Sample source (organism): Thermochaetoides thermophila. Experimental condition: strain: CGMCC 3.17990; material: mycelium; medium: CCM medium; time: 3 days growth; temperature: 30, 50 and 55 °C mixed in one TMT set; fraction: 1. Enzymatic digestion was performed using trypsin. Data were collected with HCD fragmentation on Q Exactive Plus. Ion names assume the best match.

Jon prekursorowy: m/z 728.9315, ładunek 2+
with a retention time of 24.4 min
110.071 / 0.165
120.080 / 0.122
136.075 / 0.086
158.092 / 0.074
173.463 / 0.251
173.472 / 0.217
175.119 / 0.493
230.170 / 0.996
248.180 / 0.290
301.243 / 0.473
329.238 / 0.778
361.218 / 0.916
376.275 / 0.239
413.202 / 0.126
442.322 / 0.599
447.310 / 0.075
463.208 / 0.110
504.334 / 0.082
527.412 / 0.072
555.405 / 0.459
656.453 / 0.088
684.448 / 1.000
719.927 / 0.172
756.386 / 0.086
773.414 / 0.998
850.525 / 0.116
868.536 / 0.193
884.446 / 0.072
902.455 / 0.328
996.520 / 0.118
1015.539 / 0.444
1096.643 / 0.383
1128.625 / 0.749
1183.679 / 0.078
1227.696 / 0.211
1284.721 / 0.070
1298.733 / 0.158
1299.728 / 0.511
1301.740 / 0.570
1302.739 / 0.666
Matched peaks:
- y(1) +R, 175.119
- y(3) +SV, 361.218
- y(7), 773.414
- y(8) +E, 902.455
- y(9) +I, 1015.539
- y(10) +L, 1128.625
- b(1) +(tmt)-V, 329.238
- b(2) +L, 442.322
- b(3) +I, 555.405
- b(4) +E, 684.448
- b(6) +PS, 868.536
- b(8) +IN(deam), 1096.643
- b(9) +S, 1183.679
- y(1)-NH3, 158.092
- y(7)-NH3, 756.386
- y(8)-H2O, 884.446
- b(6)-H2O, 850.525
- a(1), 301.243
- a(3), 527.412
- a(4), 656.453
- precursor-H2O^2+, 719.927
- internal PSIN(deam), 413.202
- tag ion, 230.170
Sequence: (tmt)-VLIEPSIN(deam)SVR
Assignment confidence: 0.99
Could also be: n/a
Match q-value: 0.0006 | Protein match: ARP2/3 complex 20 kDa subunit-like protein (CTHT_0011590, G0S0X6) | Protein positions: 61-71 | Protein's organism: Chaetomium thermophilum | Precursor neutral mass: 1455.848 Da | Stretches of unproven order: P5-S6, I7-N8